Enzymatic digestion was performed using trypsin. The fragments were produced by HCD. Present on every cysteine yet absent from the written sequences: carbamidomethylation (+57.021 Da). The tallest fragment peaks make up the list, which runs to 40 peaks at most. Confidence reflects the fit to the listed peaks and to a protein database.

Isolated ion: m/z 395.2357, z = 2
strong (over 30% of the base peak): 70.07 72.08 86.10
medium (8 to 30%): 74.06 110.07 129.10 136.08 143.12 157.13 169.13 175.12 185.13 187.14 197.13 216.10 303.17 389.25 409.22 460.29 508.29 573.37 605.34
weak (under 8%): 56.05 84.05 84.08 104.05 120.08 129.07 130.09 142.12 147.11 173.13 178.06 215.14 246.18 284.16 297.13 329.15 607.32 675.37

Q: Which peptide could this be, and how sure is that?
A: IAPVYAR
Confidence in the match: probable
Not ruled out: none

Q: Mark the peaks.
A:
m/z 70.07: imm. P
m/z 72.08: imm. V
m/z 86.10: imm. L/I
m/z 136.08: imm. Y
m/z 157.13: a2
m/z 169.13: internal PV-CO
m/z 175.12: y1
m/z 185.13: b2
m/z 197.13: internal PV
m/z 303.17: y5^2
m/z 409.22: y3
m/z 508.29: y4
m/z 605.34: y5

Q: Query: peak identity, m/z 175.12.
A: That peak, m/z 175.12, is y1: the last residue (R), charge 1+.

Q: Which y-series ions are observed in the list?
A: y1, y3, y4 and y5.

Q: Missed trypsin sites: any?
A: No.

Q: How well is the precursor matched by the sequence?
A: The deviation from the calculated m/z of 395.2345 is +3.0 ppm.